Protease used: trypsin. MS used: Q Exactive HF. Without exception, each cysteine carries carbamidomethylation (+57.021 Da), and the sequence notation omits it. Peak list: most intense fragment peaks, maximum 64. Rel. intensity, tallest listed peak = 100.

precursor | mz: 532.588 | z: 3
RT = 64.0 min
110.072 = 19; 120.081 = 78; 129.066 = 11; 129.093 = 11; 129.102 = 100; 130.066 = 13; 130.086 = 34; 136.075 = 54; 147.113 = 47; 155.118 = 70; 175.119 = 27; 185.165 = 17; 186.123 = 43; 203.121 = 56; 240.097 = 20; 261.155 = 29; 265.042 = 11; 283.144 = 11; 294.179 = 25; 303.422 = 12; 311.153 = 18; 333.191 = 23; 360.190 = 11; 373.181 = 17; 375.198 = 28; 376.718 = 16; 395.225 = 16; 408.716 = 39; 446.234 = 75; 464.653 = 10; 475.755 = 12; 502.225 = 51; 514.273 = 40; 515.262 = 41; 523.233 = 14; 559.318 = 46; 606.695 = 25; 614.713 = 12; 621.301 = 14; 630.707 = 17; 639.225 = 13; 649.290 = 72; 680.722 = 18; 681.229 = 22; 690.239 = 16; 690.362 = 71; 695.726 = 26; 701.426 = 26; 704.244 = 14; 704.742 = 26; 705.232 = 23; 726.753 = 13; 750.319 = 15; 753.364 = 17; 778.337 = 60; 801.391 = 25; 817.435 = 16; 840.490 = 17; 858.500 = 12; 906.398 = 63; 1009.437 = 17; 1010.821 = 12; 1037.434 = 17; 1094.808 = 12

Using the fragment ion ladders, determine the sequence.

The precursor's neutral mass is 1594.742 Da, given m/z 532.588 and charge 3+.

y ions in order from the C-terminus, measured from water plus a proton (19.018):
y1 147.113: +128.095 = K
y2 261.155: +114.042 = N
y3 375.198: +114.043 = N
y4 446.234: +71.036 = A
y5 559.318: +113.084 = L/I
y6 690.362: +131.044 = M
The last y ion falls 905.39 short of MH+, which corresponds to a gap, not read here

b ions: N-terminus first, starting mass one proton (1.007):
b(n) 373.181: +372.174 = perhaps W + W
b(n) 502.225: +129.044 = E
b(n) 649.290: +147.065 = F
b(n) 778.337: +129.047 = E
b(n) 906.398: +128.061 = Q
b(n) 1037.434: +131.036 = M

What the steps support is <gap 372.174>EFEQMLANNK; they leave the rest open. Leu and Ile weigh the same, so both are written L.

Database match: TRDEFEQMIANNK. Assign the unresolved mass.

Gap 372.174 -> TRD (372.176)
Total: 1594.741 Da calculated, 1594.742 Da from the precursor.

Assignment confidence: 0.99
Annotated peaks:
* 120.081 = imm(F)
* 129.102 = y1-H2O
* 130.086 = y1-NH3
* 147.113 = y1
* 261.155 = y2
* 373.181 = b3
* 375.198 = y3
* 446.234 = y4
* 502.225 = b4
* 559.318 = y5
* 621.301 = a5
* 649.290 = b5
* 690.362 = y6
* 778.337 = b6
* 801.391 = y7-NH3
* 906.398 = b7
* 1009.437 = a8
* 1037.434 = b8